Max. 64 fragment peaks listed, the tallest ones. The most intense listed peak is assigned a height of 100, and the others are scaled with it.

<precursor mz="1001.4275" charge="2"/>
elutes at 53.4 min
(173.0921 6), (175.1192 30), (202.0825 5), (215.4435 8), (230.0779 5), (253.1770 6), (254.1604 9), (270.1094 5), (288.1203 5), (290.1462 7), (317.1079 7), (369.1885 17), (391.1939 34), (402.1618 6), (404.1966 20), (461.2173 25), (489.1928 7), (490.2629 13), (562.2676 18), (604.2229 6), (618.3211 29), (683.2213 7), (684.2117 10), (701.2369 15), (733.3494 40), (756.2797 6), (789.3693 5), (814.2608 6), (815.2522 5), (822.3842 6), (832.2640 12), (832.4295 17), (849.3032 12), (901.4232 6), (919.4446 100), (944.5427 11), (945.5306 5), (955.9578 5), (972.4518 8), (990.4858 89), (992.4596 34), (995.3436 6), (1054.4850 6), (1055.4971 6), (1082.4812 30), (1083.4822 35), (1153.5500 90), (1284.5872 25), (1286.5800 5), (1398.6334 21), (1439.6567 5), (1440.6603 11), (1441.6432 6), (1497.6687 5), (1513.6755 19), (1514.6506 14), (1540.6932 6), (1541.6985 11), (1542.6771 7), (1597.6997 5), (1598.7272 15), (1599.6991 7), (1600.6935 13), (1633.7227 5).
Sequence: ATDNSDNMYASVDQVTDR, probability 0.99
Modified residues: none
Precursor error: +1.1 ppm
Matched intensity: 57%
Bond coverage: 15 of 17
Source protein: Ribosomal protein rpS22, plastidal (rps22, D8LG85)
Residues: 134-151
Species: Ectocarpus siliculosus
Observed mass: 2000.840 Da
Stretches of unproven order: A1-T2, S11-V12
Ions assigned:
(173.0921 6) (b2+), (175.1192 30) (y1+), (202.0825 5) (internal-NS), (215.4435 8) (n/a), (230.0779 5) (internal-DN), (253.1770 6) (n/a), (254.1604 9) (n/a), (270.1094 5) (b3-H2O+), (288.1203 5) (b3+), (290.1462 7) (y2+), (317.1079 7) (internal-DNS), (369.1885 17) (n/a), (391.1939 34) (y3+), (402.1618 6) (b4+), (404.1966 20) (n/a), (461.2173 25) (n/a), (489.1928 7) (b5+), (490.2629 13) (y4+), (562.2676 18) (n/a), (604.2229 6) (b6+), (618.3211 29) (y5+), (683.2213 7) (n/a), (684.2117 10) (n/a), (701.2369 15) (b7-NH3+), (733.3494 40) (y6+), (756.2797 6) (n/a), (789.3693 5) (n/a), (814.2608 6) (n/a), (815.2522 5) (n/a), (822.3842 6) (n/a), (832.2640 12) (n/a), (832.4295 17) (n/a), (849.3032 12) (b8+), (901.4232 6) (n/a), (919.4446 100) (y8+), (944.5427 11) (n/a), (945.5306 5) (n/a), (955.9578 5) (n/a), (972.4518 8) (n/a), (990.4858 89) (y9+), (992.4596 34) (n/a), (995.3436 6) (b9-NH3+), (1054.4850 6) (n/a), (1055.4971 6) (n/a), (1082.4812 30) (n/a), (1083.4822 35) (n/a), (1153.5500 90) (y10+), (1284.5872 25) (y11+), (1286.5800 5) (n/a), (1398.6334 21) (y12+), (1439.6567 5) (n/a), (1440.6603 11) (n/a), (1441.6432 6) (n/a), (1497.6687 5) (n/a), (1513.6755 19) (n/a), (1514.6506 14) (n/a), (1540.6932 6) (n/a), (1541.6985 11) (n/a), (1542.6771 7) (n/a), (1597.6997 5) (n/a), (1598.7272 15) (n/a), (1599.6991 7) (n/a), (1600.6935 13) (y14+), (1633.7227 5) (n/a).

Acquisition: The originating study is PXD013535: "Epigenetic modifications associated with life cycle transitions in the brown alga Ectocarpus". This one is from Ectocarpus siliculosus. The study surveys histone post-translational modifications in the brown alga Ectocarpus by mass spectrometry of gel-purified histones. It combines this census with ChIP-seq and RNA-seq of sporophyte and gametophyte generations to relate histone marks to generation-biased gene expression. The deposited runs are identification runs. The protease here was trypsin. MS/MS on Q Exactive HF-X, fragmentation by HCD.